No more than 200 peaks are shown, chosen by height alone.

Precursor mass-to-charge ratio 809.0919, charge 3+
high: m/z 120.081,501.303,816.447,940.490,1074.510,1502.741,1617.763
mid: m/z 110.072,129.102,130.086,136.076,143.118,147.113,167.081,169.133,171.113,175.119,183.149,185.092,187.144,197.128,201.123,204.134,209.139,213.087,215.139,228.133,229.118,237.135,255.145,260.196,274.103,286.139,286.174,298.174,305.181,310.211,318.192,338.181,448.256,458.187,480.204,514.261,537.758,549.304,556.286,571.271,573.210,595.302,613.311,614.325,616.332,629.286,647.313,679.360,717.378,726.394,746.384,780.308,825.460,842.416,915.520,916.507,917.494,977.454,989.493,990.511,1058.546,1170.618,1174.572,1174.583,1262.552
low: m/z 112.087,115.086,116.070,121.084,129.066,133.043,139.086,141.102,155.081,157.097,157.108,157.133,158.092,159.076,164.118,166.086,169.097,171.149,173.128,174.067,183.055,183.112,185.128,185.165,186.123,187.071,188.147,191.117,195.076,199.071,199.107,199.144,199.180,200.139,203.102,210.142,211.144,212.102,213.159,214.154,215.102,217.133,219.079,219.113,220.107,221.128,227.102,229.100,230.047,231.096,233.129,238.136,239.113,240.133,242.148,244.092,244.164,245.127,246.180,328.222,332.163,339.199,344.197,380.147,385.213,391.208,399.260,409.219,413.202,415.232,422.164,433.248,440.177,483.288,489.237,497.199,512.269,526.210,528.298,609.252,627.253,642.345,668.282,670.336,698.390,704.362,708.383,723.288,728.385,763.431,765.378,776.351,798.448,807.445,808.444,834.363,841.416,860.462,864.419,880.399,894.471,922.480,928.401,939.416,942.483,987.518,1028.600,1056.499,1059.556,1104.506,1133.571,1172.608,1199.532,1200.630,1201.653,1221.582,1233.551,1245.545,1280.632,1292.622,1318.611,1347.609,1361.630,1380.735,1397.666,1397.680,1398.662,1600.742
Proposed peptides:
1. VHTAFGIVDPSTGDIVVTDPVTGK (secure)
Mods: none
Theoretical neutral mass: 2424.2537 Da
Mass error: +0.1 ppm
Share of listed intensity explained: 35%
Bonds covered: 17 of 23
Order not shown by the fragments: V1-H2, P10-D14, P20-V21
Interpreted peaks: 147.113 (y1) | 204.134 (y2) | 305.181 (y3) | 501.303 (y5) | 616.332 (y6) | 717.378 (y7) | 816.447 (y8) | 915.520 (y9) | 1028.600 (y10) | 237.135 (b2) | 338.181 (b3) | 409.219 (b4) | 556.286 (b5) | 613.311 (b6) | 726.394 (b7) | 825.460 (b8) | 940.490 (b9) | 1397.680 (b14) | 129.102 (y1-H2O) | 130.086 (y1-NH3) | 186.123 (y2-H2O) | 483.288 (y5-H2O) | 242.148 (y5-H2O++) | 642.345 (y13-H2O++) | 391.208 (b4-H2O) | 595.302 (b6-H2O) | 708.383 (b7-H2O) | 807.445 (b8-H2O) | 922.480 (b9-H2O) | 209.139 (a2) | 274.103 (internal TGD) | 286.139 (internal PST) | 298.174 (internal PVT) | 413.202 (internal VTDP) | 458.187 (internal PSTGD) | 571.271 (internal PSTGDI) | 110.072 (immonium H) | 120.081 (immonium F) | 121.084 (immonium F isotope) | 210.142 (a2 isotope)

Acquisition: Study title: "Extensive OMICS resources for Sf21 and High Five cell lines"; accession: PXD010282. Species in the dataset: Spodoptera frugiperda and Trichoplusia ni. Experimental condition: strain: Sf21; material: cells; extract: tryptic peptides, high pH reversed-phase prefractionated; method: MaxQuant Andromeda peak list, HCD FTMS. Proteins were proteolysed with trypsin. Processing: isotope clusters collapsed and converted to charge 1; other peaks left as measured.